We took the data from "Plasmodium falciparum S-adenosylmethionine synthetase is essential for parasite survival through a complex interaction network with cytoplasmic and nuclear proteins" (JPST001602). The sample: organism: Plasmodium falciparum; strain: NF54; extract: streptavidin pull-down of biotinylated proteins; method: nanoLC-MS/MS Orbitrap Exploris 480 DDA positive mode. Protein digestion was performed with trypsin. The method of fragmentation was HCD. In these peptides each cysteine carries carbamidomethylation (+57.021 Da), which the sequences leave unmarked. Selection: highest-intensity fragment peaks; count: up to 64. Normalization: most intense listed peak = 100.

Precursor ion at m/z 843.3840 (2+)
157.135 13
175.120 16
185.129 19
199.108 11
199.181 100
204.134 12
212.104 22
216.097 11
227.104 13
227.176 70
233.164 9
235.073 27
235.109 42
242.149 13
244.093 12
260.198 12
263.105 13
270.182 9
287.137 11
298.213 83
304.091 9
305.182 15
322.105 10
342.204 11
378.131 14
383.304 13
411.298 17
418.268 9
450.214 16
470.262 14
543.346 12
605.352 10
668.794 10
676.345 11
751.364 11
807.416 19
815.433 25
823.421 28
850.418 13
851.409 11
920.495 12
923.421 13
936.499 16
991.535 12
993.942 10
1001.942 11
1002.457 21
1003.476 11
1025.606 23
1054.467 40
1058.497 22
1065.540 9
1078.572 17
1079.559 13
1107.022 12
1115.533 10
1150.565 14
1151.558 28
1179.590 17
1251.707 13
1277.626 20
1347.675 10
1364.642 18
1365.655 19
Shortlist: {"DFDENEIFEEITGK": 0.99}
Modifications: none; Theoretical neutral mass: 1684.7468 Da; Precursor mass error: +3.9 ppm; Intensity explained: 16%; Residues whose order the peaks leave open: D1-F2, G13-K14
Assigned peaks:
- 204.134: y2+
- 235.109: a2+
- 263.105: b2+
- 305.182: y3+
- 378.131: b3+
- 418.268: y4+
- 676.345: y6+
- 823.421: y7+
- 936.499: y8+
- 1065.540: y9+
- 1179.590: y10+